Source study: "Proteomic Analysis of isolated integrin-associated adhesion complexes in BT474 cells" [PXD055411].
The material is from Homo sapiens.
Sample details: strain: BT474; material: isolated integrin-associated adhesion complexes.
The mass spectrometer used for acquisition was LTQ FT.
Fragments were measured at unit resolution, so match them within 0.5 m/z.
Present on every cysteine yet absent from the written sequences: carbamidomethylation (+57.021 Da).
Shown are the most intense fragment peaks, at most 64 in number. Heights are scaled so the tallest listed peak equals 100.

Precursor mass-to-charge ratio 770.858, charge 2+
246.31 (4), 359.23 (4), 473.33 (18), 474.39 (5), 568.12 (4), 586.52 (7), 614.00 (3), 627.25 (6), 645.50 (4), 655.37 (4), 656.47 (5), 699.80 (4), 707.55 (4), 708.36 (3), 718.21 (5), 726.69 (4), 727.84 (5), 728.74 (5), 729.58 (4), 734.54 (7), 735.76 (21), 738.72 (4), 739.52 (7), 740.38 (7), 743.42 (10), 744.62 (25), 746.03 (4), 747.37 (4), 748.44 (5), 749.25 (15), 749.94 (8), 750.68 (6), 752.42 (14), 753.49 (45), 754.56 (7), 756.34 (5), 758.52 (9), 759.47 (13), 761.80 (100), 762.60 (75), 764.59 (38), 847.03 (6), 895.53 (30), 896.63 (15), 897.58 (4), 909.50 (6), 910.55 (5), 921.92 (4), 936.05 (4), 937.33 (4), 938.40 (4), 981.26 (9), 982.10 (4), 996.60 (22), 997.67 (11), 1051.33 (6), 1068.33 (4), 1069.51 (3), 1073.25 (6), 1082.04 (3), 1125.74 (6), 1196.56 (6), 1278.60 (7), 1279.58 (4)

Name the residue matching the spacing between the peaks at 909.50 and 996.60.
The spacing comes out at 87.10. That corresponds to serine (S), residue mass 87.03.

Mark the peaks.
y2 +AR (246.31); y3 +I (359.23); y4 +N (473.33); y5 +I (586.52); y6 +Y (749.25); y7 +C (909.50); y8 +S (996.60); y9 +E (1125.74); y10 +A (1196.56); b8-H2O (937.33); b11-NH3 (1278.60); precursor-H2O^2 (761.80); y4+i (474.39); y7+i (910.55); y8+i (997.67); b11-NH3+i (1279.58)

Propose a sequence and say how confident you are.
QSEAESCYINIAR
How sure: very high

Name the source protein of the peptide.
Tyrosine-protein phosphatase non-receptor type 3 (PTPN3, P26045), residues 200 to 212.

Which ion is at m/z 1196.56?
Identity of m/z 1196.56: y10 - the last 10 residues (AESCYINIAR), charge 1+.